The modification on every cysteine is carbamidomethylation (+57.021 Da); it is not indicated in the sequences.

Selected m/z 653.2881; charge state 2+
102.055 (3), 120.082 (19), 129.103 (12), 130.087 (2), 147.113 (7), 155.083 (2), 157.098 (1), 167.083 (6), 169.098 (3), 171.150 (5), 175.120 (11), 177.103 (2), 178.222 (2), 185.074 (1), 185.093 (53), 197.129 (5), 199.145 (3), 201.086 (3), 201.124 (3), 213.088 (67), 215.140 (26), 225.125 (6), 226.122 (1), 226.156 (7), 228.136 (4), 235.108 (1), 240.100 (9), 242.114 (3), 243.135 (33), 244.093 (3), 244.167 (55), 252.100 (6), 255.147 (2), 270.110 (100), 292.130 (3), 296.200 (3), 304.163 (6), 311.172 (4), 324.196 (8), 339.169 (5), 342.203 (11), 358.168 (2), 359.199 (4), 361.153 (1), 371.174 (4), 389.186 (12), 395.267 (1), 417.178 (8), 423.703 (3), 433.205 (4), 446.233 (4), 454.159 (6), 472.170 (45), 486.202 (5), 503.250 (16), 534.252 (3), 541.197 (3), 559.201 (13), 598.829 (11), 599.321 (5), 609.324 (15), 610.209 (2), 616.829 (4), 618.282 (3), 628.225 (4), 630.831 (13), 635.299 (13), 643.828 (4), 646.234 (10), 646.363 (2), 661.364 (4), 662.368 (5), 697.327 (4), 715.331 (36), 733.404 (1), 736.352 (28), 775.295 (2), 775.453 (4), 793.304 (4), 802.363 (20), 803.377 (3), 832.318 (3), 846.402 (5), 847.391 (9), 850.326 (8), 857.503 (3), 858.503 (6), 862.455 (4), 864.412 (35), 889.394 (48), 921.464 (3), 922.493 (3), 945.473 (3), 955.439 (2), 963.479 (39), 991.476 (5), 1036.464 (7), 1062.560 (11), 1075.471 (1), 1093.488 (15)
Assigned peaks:
| m/z | ion |
|---|---|
| 147.113 | y1 +K |
| 244.167 | y2 +P |
| 503.250 | y5 +GSD |
| 618.282 | y6 +D |
| 715.331 | y7 +P |
| 358.168 | y7²⁺ |
| 802.363 | y8 +S |
| 889.394 | y9 +S |
| 1036.464 | y10 +F |
| 1093.488 | y11 +G |
| 213.088 | b2 +[Delta:H(2)C(2)]-DA |
| 270.110 | b3 +G |
| 417.178 | b4 +F |
| 129.103 | y1-H2O |
| 130.087 | y1-NH3 |
| 226.156 | y2-H2O |
| 1075.471 | y11-H2O |
| 252.100 | b3-H2O |
| 486.202 | b5-H2O |
| 185.093 | a2 |
| 242.114 | a3 |
| 389.186 | a4 |
| 235.108 | internal FS |
| 292.130 | internal GFS |
| 472.170 | internal PDGSD |
| 120.082 | F immonium |
| 803.377 | y8 13C |
Putative IDs:
* [Delta:H(2)C(2)]-DAGFSSPDGSDPK	0.80
Neutral mass: 1304.562 Da

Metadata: Conditions of this sample: run type: standard; material: synthetic tryptic peptide pool. Peptides were fragmented with HCD and the spectra were recorded on Orbitrap Fusion ETD. The peptides are synthetic standards.